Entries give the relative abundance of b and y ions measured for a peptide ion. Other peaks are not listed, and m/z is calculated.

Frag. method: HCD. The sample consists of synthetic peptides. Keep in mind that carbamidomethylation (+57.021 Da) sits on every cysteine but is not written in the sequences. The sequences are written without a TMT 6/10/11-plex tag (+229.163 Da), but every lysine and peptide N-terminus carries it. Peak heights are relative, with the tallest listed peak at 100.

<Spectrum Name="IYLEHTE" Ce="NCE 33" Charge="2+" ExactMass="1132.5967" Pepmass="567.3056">
<mass>148.060 249.108 343.254 386.167 443.255 493.779 506.318 515.210 619.402 748.444 791.357 885.503</mass>
<h>4 22 6 12 68 40 14 2 18 100 1 9</h>
<ion>"y1" "y2" "b1" "y3" "b5^2" "b6^2" "b2" "y4" "b3" "b4" "y6" "b5"</ion>
</Spectrum>

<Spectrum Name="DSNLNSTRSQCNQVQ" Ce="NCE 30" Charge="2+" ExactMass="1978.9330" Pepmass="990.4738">
<mass>147.076 246.145 345.197 374.203 432.229 488.246 546.272 559.294 602.810 648.277 659.356 666.839 746.854 773.399 803.876 860.431 867.905 917.439 961.479 1019.469 1117.580 1120.516 1207.548 1321.591 1332.671 1434.675 1548.718 1606.744 1635.750</mass>
<h>6 6 34 1 6 1 7 2 1 2 9 3 4 8 11 4 78 100 4 3 3 3 4 5 1 3 1 1 10</h>
<ion>"y1" "y2" "b1" "y3" "b2" "y4" "b3" "b8^2" "b9^2" "y5" "b4" "b10^2" "b11^2" "b5" "b12^2" "b6" "b13^2" "b14^2" "b7" "y8" "b8" "y9" "y10" "y11" "b10" "y12" "y13" "b12" "y14"</ion>
</Spectrum>

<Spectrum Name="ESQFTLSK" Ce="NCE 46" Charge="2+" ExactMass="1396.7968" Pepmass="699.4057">
<mass>359.213 376.276 446.245 463.308 520.303 574.303 576.392 677.440 721.372 822.419 824.508 935.504 952.567 1022.536 1039.599</mass>
<h>100 43 63 44 2 90 23 18 39 24 8 5 1 3 3</h>
<ion>"b1" "y1" "b2" "y2" "y7^2" "b3" "y3" "y4" "b4" "b5" "y5" "b6" "y6" "b7" "y7"</ion>
</Spectrum>

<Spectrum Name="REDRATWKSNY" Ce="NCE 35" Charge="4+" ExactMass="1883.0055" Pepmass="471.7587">
<mass>182.081 193.639 262.819 296.124 315.674 320.180 382.207 393.725 479.767 501.293 530.304 568.318 572.807 627.843 630.341 685.357 740.414 749.878</mass>
<h>68 8 28 8 44 8 8 12 8 52 48 100 8 20 12 8 12 4</h>
<ion>"y1" "b1^2" "b4^3" "y2" "b3^2" "b6^3" "b7^3" "b4^2" "b6^2" "b8^3" "b9^3" "b10^3" "b7^2" "y8^2" "b3" "y9^2" "y4" "y10^2"</ion>
</Spectrum>

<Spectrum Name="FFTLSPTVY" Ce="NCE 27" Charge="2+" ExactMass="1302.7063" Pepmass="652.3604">
<mass>182.081 281.150 377.239 479.250 524.307 566.282 625.355 738.439 825.471 1023.571 1122.640</mass>
<h>7 9 1 13 2 1 7 35 100 37 6</h>
<ion>"y1" "y2" "b1" "y4" "b2" "y5" "b3" "b4" "b5" "b7" "b8"</ion>
</Spectrum>

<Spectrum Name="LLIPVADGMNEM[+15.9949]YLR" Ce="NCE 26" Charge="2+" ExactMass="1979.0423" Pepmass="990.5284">
<mass>175.119 343.254 456.338 569.422 598.302 706.321 765.544 836.581 951.608 1029.449 1139.670 1144.476 1215.513 1314.582 1382.755 1411.634 1524.719 1637.803</mass>
<h>4 16 34 100 2 2 5 3 19 19 1 2 3 1 2 50 6 4</h>
<ion>"y1" "b1" "b2" "b3" "y4" "y12^2" "b5" "b6" "b7" "y8" "b9" "y9" "y10" "y11" "b11" "y12" "y13" "y14"</ion>
</Spectrum>

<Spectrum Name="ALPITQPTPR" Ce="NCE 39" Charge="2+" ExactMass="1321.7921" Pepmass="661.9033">
<mass>175.119 272.172 301.207 414.291 455.261 470.272 511.344 598.331 624.428 699.378 725.476 812.462 853.534 909.515 1022.599 1051.635</mass>
<h>8 15 100 71 2 10 4 3 14 6 8 2 9 35 8 2</h>
<ion>"y1" "y2" "b1" "b2" "y8^2" "y4" "b3" "y5" "b4" "y6" "b5" "y7" "b6" "y8" "y9" "b8"</ion>
</Spectrum>

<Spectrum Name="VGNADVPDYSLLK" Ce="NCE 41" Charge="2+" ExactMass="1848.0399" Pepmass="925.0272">
<mass>329.239 376.276 386.260 489.360 500.303 571.340 602.444 686.367 689.476 785.435 852.539 967.566 997.515 1064.619 1160.578 1163.687 1247.611</mass>
<h>21 36 11 18 19 9 7 100 7 16 10 2 9 10 1 2 2</h>
<ion>"b1" "y1" "b2" "y2" "b3" "b4" "y3" "b5" "y4" "b6" "y5" "y6" "b8" "y7" "b9" "y8" "b10"</ion>
</Spectrum>

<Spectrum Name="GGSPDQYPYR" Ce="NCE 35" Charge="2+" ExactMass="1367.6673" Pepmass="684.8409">
<mass>175.119 338.182 431.245 435.235 598.298 643.325 726.357 771.383 934.447 938.437 1194.563</mass>
<h>41 2 15 19 7 100 88 38 30 5 10</h>
<ion>"y1" "y2" "b3" "y3" "y4" "b5" "y5" "b6" "b7" "y7" "b9"</ion>
</Spectrum>

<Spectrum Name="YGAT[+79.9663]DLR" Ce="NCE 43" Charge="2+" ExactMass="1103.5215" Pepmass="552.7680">
<mass>175.119 288.203 393.234 403.230 450.255 521.292</mass>
<h>26 100 8 2 7 5</h>
<ion>"y1" "y2" "b1" "y3" "b2" "b3"</ion>
</Spectrum>

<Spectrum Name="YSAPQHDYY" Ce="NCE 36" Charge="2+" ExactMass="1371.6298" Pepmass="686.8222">
<mass>182.081 345.145 393.234 457.240 480.266 514.754 551.303 596.285 597.230 648.355 776.414 822.342 913.473 1028.500</mass>
<h>3 1 10 11 24 59 90 3 7 10 100 2 1 2</h>
<ion>"y1" "y2" "b1" "b6^2" "b2" "b7^2" "b3" "b8^2" "y4" "b4" "b5" "y6" "b6" "b7"</ion>
</Spectrum>

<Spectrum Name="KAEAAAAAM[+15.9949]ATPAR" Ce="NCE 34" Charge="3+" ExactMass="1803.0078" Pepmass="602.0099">
<mass>175.119 294.218 329.736 331.668 343.209 367.187 394.258 402.705 429.776 444.257 465.295 500.813 515.294 536.332 571.850 587.428 645.368 662.329 680.887 731.410 733.366 787.508 804.403 815.455 875.440 929.582 946.477 1000.619 1017.515 1071.656</mass>
<h>28 12 9 2 22 4 70 2 42 13 74 85 25 99 100 2 23 12 19 15 13 4 10 6 6 5 3 4 6 3</h>
<ion>"y1" "b1^2" "b2^2" "y6^2" "y3" "y7^2" "b3^2" "y8^2" "b4^2" "y4" "b5^2" "b6^2" "y5" "b7^2" "b8^2" "b1" "b9^2" "y6" "b10^2" "b11^2" "y7" "b3" "y8" "b13^2" "y9" "b5" "y10" "b6" "y11" "b7"</ion>
</Spectrum>